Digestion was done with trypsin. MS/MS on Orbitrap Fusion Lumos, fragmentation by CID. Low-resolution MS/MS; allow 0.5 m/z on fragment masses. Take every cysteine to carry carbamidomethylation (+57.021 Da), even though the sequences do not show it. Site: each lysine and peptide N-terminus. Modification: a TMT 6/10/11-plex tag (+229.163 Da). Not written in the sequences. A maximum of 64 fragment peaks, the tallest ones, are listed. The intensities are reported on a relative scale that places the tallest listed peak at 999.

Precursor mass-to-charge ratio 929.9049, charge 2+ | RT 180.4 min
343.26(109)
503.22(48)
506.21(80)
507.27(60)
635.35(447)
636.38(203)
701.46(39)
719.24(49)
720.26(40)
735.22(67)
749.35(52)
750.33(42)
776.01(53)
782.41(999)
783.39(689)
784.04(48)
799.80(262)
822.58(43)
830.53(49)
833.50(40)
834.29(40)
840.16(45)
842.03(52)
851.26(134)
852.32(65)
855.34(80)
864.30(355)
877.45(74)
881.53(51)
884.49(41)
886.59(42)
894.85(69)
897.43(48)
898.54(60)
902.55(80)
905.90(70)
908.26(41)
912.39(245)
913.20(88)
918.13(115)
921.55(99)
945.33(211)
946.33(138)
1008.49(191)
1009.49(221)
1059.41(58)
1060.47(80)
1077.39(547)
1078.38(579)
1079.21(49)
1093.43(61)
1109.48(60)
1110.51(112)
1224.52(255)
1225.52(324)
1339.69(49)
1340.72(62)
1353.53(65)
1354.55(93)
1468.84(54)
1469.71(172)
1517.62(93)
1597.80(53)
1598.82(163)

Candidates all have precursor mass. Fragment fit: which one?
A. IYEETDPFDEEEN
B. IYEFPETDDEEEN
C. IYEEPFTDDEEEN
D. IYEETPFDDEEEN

B

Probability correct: 0.99
Interpreted peaks:
343.26  b1
503.22  y4-NH3
506.21  b2
635.35  b3
636.38  b3 M+1
782.41  b4
834.29  y7-NH3
851.26  y7
852.32  y7 M+1
1008.49  b6
1059.41  y9-H2O
1077.39  y9
1109.48  b7
1224.52  y10 or b8
1339.69  b9
1353.53  y11
1597.80  b11